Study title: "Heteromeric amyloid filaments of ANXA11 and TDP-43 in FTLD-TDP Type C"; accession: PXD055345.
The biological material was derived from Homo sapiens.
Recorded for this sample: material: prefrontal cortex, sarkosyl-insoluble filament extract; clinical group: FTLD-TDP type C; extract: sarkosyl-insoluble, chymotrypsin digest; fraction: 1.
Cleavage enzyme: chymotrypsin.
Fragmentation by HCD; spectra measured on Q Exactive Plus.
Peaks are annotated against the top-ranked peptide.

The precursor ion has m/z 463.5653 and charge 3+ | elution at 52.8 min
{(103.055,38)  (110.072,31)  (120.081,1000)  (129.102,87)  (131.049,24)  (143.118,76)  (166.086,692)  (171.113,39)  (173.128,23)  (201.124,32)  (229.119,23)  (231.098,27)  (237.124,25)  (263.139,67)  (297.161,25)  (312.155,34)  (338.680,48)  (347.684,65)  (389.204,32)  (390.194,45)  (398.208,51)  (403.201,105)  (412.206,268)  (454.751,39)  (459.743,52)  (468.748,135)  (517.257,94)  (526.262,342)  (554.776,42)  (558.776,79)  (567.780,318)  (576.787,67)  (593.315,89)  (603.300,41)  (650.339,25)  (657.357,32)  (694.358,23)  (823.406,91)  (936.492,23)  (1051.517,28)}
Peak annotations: y1 (166.09), y2 (237.12), b5 (593.32), b5++ (297.16), b6 (694.36), b6++ (347.68), b7 (823.41), b7++ (412.21), b8 (936.49), b8++ (468.75), b9 (1051.52), b9++ (526.26), b10++ (576.79), b6-H2O++ (338.68), b7-H2O++ (403.20), b8-H2O++ (459.74), b9-H2O++ (517.26), b10-H2O++ (567.78), b11-H2O++ (603.30), internal LD-CO (201.12), internal LD (229.12), internal TE (231.10), H immonium (110.07), F immonium (120.08)
Call: LERGHTELDTAF
Reliability: 50%
Runners-up: LERGHTEIDTAF - 50%